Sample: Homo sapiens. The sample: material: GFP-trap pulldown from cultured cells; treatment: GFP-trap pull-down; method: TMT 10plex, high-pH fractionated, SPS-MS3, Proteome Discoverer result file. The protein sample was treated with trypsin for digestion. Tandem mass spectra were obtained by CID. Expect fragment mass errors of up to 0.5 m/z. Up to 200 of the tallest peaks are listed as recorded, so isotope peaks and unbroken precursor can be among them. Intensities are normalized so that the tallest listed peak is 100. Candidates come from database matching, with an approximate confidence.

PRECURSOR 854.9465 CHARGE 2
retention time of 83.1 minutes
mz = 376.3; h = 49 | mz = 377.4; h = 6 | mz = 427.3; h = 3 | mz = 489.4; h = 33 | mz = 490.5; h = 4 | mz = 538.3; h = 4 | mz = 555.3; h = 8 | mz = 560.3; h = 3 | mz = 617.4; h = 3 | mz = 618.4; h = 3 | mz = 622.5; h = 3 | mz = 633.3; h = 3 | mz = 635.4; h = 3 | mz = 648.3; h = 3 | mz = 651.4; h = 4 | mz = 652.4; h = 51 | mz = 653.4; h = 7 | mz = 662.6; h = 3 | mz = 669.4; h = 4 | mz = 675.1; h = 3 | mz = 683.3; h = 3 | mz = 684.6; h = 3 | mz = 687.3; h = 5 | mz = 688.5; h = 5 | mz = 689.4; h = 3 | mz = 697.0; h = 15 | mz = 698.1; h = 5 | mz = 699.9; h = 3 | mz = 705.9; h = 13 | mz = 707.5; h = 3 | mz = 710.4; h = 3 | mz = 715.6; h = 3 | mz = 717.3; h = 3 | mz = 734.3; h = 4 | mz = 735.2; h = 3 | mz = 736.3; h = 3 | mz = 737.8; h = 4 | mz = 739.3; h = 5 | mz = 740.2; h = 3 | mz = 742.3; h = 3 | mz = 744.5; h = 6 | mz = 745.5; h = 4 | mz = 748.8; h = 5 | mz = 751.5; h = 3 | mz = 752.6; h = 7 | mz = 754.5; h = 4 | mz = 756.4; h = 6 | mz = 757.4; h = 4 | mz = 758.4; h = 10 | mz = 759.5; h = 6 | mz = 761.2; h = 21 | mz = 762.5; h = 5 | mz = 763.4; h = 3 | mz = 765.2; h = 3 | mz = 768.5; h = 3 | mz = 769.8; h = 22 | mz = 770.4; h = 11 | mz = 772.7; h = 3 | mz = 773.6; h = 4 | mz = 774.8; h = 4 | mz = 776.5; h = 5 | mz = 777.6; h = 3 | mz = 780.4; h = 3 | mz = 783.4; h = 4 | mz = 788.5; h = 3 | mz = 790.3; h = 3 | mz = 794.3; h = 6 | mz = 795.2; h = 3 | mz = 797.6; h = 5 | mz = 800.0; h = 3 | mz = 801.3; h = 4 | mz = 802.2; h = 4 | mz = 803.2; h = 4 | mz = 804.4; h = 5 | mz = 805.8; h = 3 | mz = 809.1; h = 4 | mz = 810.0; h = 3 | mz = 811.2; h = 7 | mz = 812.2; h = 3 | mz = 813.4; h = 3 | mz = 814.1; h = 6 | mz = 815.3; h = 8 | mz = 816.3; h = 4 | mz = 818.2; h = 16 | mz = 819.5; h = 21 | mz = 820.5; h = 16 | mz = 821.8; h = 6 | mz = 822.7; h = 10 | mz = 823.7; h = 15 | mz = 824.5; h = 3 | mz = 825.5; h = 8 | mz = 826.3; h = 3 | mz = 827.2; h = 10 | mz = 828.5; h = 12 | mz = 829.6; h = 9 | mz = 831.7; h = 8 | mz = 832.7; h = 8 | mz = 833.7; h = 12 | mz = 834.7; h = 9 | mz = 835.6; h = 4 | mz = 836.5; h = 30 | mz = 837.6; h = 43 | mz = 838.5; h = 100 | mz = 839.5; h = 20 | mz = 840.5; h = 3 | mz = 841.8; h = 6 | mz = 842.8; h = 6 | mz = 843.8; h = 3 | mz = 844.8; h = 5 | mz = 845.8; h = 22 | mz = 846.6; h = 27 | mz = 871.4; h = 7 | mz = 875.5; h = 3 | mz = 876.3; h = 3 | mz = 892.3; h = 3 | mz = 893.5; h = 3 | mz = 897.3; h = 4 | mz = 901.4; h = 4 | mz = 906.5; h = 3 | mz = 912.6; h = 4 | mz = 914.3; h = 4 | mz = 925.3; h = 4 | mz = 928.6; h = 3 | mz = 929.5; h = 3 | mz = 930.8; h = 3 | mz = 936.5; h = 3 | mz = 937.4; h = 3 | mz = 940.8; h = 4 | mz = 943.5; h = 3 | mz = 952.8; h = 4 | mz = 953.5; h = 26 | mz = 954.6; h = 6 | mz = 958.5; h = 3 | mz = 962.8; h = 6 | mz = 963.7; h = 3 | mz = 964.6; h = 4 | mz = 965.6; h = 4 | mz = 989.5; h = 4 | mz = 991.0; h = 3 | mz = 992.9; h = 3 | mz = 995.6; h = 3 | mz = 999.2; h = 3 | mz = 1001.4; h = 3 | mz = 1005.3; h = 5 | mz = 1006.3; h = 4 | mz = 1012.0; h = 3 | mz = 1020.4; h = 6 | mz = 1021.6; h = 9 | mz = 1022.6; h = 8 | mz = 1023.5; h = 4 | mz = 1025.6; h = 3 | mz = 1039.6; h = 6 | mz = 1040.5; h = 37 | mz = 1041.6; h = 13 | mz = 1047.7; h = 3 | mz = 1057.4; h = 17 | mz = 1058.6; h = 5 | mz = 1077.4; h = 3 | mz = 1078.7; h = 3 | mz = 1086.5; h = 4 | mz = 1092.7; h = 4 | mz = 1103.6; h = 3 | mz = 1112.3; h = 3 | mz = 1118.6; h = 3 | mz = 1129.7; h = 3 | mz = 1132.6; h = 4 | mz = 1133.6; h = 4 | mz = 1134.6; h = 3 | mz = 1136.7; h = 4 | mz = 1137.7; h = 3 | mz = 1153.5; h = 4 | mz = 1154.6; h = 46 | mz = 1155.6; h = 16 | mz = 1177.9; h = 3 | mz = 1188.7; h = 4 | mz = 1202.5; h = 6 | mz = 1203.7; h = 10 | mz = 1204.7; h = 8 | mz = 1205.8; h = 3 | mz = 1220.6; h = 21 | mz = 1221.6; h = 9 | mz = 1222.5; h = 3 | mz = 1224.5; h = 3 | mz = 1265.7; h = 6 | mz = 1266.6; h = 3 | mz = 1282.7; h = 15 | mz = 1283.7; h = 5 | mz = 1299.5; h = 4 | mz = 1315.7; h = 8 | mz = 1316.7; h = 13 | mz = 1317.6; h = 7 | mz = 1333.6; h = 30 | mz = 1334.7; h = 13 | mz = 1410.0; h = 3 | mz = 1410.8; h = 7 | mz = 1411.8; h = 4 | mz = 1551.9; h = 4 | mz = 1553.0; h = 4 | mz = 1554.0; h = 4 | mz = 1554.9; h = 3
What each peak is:
376.3 y1
489.4 y2
652.4 y3
838.5 y4
953.5 y5
1040.5 y6
1154.6 y7
1282.7 y8
1410.8 y9
705.9 y9(2+)
769.8 y10(2+)
427.3 b4
555.3 b5
669.4 b6
756.4 b7
871.4 b8
1057.4 b9
1220.6 b10
1333.6 b11
697.0 y9-18(2+)
538.3 b5-17
651.4 b6-18
739.3 b7-17
1202.5 b10-18
1315.7 b11-18
1316.7 b11-17
845.8 prec-18(2+)
377.4 y1 isotope
490.5 y2 isotope
653.4 y3 isotope
740.2 b7-17 isotope
757.4 b7 isotope
839.5 y4 isotope
954.6 y5 isotope
1041.6 y6 isotope
1058.6 b9 isotope
1155.6 y7 isotope
1221.6 b10 isotope
1283.7 y8 isotope
1317.6 b11-17 isotope
1334.7 b11 isotope
1411.8 y9 isotope
Best candidate: GLQQQNSDWYLK[TMT6plex] (0.99)
Modified residues: a TMT 6/10/11-plex tag on K12
Theoretical neutral mass: 1707.8783 Da
Precursor error: +0.1 ppm
Cleavages seen: 10 of 11
Protein match: Ras GTPase-activating-like protein IQGAP1 (IQGAP1, P46940)
Position in protein: 337-348
Observed mass: 1707.878 Da
Order not shown by the fragments: G1-L2